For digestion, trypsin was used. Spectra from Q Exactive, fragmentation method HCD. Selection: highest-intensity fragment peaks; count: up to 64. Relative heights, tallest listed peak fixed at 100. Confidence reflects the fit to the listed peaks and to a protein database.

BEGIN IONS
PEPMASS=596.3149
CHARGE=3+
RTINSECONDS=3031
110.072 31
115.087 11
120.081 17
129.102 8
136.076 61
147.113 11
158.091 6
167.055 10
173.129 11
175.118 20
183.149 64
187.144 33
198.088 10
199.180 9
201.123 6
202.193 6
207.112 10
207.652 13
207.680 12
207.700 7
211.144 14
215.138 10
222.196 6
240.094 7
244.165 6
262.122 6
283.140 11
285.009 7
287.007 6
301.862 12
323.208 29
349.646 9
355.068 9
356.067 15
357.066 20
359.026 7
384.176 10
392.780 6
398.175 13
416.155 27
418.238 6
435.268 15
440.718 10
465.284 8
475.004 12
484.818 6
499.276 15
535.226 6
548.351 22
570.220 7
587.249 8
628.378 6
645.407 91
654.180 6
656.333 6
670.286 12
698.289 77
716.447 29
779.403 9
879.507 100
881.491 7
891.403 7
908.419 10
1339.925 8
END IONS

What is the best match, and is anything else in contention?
{"YDHPGQPIYAPLFLR": "99%"}

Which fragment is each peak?
  175.118 y1
  435.268 y3
  548.351 y4
  645.407 y5
  323.208 y5++
  716.447 y6
  879.507 y7
  416.155 b3
  570.220 b5
  698.289 b6
  349.646 b6++
  398.175 b7++
  908.419 b8
  158.091 y1-NH3
  418.238 y3-NH3
  628.378 y5-NH3
  891.403 b8-NH3
  183.149 int PI-CO
  211.144 int PI
  283.140 int PGQ
  110.072 H immonium
  120.081 F immonium
  136.076 Y immonium

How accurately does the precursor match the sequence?
That is an error of +1.5 ppm, since the calculated m/z is 596.3140.